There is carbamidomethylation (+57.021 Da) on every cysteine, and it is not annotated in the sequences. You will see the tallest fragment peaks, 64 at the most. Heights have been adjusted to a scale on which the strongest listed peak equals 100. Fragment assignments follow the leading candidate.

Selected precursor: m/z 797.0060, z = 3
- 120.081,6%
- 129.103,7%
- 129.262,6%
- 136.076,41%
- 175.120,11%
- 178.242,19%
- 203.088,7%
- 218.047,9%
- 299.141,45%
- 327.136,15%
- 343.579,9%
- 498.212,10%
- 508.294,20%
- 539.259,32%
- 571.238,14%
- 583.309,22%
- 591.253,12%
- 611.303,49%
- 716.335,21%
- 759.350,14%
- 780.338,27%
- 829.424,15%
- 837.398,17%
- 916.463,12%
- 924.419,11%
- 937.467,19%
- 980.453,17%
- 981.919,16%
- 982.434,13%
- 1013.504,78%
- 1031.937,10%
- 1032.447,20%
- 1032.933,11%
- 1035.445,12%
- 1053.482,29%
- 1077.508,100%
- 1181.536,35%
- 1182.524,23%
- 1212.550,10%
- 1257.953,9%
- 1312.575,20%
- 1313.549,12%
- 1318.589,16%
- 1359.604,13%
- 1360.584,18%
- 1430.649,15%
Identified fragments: {"175.120": "y1", "508.294": "y4", "937.467": "y8", "1212.550": "y10", "1359.604": "y11", "1430.649": "y12", "759.350": "y13++", "1031.937": "y18++", "327.136": "b2", "299.141": "a2", "120.081": "immonium F", "136.076": "immonium Y", "1032.447": "y18++ 13C"}
Putative peptide: YYTSNDQSAFCDGKEDGLYR
Probability: 90%
Modifications: only the fixed ones
Monoisotopic mass: 2387.9965 Da
Precursor mass error: -0.1 ppm
Matched intensity: 25%
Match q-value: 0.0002
Species: Caenorhabditis elegans
Measured neutral mass: 2387.996 Da
Further peaks fit a co-eluting peptide: MAASHLPESEQMPSLNSM[Oxidation]EQR, 3+, precursor 797.02. Ions: b2 203.088, b6 611.303, y6 780.338, b8 837.398, y8 980.453, b10 1053.482, y9 1077.508, b11 1181.536, b12 1312.575

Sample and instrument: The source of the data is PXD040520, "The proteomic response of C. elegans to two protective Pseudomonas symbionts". Sample: Caenorhabditis elegans. Recorded for this sample: material: whole body; genotype: wild type; treatment: Pseudomonas lurida MYb11; time: 12 h post L4 (young adult); medium: peptone-free medium plates. Protease: trypsin. Instrument used: Orbitrap Fusion Lumos. Fragmentation used: HCD.